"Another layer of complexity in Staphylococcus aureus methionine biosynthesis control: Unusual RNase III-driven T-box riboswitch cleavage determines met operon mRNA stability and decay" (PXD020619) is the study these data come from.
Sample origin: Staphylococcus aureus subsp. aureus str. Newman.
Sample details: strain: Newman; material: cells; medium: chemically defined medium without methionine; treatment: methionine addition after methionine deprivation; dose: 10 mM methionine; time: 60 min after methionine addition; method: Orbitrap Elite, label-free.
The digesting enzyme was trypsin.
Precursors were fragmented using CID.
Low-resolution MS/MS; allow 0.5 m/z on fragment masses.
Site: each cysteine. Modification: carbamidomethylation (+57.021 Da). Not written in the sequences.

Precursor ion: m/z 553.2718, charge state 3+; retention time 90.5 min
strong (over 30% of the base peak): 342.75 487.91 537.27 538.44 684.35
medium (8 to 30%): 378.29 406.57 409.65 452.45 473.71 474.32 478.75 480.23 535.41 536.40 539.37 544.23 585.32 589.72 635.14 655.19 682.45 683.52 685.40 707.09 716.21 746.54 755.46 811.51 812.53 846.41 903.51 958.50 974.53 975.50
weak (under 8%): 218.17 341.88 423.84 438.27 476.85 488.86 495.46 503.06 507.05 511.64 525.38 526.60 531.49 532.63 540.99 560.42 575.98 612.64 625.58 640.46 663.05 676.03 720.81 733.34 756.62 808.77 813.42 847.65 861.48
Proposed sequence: IVHDFAYGAFGFDAK - 0.99
Formula: C80H108N18O21
Calculated mass: 1656.7936 Da
Error: -0.0 ppm
Share of listed intensity explained: 57%
Cleavages seen: 8 of 14
Organism: Staphylococcus aureus
Neutral mass: 1656.794 Da
Residues whose order the peaks leave open: I1-H3, D4-A6, F12-D13, A14-K15
Explained peaks:
m/z 218.17: y2
m/z 378.29: y7^2+
m/z 423.84: b7^2+
m/z 452.45: b8^2+
m/z 478.75: b9-18^2+
m/z 480.23: y4
m/z 487.91: b9^2+
m/z 537.27: y5
m/z 538.44: y5 13C
m/z 589.72: b11^2+
m/z 655.19: y12^2+
m/z 683.52: b6
m/z 684.35: y6
m/z 685.40: y6 13C
m/z 720.81: b13^2+
m/z 755.46: y7
m/z 812.53: y8
m/z 813.42: y8 13C
m/z 846.41: b7
m/z 903.51: b8
m/z 958.50: y9-17
m/z 974.53: b9